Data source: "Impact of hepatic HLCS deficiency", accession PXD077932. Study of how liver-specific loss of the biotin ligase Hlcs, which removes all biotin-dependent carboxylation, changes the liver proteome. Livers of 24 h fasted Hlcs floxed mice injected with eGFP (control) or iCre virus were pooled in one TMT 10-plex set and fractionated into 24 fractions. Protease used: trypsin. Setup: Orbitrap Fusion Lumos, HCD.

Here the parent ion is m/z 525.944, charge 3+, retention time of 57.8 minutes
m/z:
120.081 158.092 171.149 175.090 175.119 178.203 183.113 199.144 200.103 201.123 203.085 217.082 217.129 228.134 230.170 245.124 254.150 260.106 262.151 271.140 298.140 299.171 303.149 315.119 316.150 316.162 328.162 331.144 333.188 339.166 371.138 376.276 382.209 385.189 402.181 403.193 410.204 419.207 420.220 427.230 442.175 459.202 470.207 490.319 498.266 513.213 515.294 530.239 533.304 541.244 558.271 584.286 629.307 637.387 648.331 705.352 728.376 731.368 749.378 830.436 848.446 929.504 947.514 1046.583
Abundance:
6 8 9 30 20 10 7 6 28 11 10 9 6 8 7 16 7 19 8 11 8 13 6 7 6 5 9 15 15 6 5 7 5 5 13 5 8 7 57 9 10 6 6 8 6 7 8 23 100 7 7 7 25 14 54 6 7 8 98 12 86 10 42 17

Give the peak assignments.
175.119: y1, 262.151: y2, 333.188: y3, 420.220: y4, 533.304: y5, 648.331: y6, 749.378: y7, 848.446: y8, 947.514: y9, 1046.583: y10, 203.085: b2, 260.106: b3, 331.144: b4, 402.181: b5, 530.239: b6, 629.307: b7, 728.376: b8, 158.092: y1-NH3, 245.124: y2-NH3, 316.162: y3-NH3, 403.193: y4-NH3, 515.294: y5-H2O, 731.368: y7-H2O, 830.436: y8-H2O, 929.504: y9-H2O, 513.213: b6-NH3, 175.090: a2, 303.149: a4, 171.149: internal VV-CO, 183.113: internal VT-H2O, 199.144: internal VV, 200.103: internal AQ, 201.123: internal VT, 217.082: internal TD, 228.134: internal QV, 271.140: internal AAQ, 298.140: internal VTD-H2O, 299.171: internal AQV, 316.150: internal VTD, 328.162: internal GAAQ

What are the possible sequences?
AMGAAQVVVTDLSASR (confident)

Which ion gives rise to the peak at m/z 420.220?
m/z 420.220 is assigned as y4, that is, the last 4 residues (SASR), charge 1+.